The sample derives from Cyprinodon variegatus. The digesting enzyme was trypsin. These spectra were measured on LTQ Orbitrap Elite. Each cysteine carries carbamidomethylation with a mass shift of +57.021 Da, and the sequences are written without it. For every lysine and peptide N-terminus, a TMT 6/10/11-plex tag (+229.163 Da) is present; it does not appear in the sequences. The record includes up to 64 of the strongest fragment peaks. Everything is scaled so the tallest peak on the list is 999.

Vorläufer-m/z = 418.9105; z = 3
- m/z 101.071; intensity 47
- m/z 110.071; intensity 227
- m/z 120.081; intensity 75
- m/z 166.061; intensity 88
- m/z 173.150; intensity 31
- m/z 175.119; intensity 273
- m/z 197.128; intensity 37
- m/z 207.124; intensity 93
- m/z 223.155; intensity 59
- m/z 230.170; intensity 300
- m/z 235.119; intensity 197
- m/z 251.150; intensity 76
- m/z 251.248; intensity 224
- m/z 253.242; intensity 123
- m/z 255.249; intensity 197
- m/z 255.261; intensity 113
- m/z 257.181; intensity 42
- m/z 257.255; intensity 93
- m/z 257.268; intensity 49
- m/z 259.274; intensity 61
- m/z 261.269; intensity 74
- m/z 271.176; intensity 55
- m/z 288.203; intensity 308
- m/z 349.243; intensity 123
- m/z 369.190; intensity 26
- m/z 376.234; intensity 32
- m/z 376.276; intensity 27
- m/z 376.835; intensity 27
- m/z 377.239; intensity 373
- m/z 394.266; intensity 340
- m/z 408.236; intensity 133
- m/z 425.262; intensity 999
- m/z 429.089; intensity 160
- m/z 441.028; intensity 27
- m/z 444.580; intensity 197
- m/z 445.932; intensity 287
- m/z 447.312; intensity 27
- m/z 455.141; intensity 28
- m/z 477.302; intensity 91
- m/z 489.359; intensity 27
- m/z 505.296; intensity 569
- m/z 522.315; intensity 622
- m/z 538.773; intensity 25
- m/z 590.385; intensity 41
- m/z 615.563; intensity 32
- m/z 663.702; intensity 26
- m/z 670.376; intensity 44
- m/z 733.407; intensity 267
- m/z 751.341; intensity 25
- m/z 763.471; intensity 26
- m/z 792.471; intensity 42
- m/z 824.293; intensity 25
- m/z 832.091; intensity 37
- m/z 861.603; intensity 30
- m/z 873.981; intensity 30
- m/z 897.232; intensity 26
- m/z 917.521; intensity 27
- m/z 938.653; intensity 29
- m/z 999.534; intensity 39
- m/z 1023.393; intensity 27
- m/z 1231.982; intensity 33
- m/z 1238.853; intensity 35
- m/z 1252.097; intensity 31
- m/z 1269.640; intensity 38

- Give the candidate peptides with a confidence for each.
  FQLDPHLR
Estimated probability: 0.99
Lower-ranked matches: none in contention

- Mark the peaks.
  - immonium Q, 101.071
- immonium H, 110.071
- immonium F, 120.081
- y1+, 175.119
- int. PH-CO, 207.124
- int. HL-CO, 223.155
- whole tag, 230.170
- int. PH, 235.119
- int. HL, 251.150
- y2-NH3+, 271.176
- y2+, 288.203
- a1+, 349.243
- b1+, 377.239
- y3-NH3+, 408.236
- y3+, 425.262
- a2+, 477.302
- b2+, 505.296
- y4+, 522.315
- a3+, 590.385
- b4+, 733.407

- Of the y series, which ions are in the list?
  y1, y2, y3 and y4.

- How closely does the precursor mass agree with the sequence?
  Taking 418.9101 as the calculated m/z, the error equals +1.1 ppm.

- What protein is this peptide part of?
  Pyruvate carboxylase (A0A3Q2FYH2), residues 282 to 289 (other genes whose proteins hold it: 1).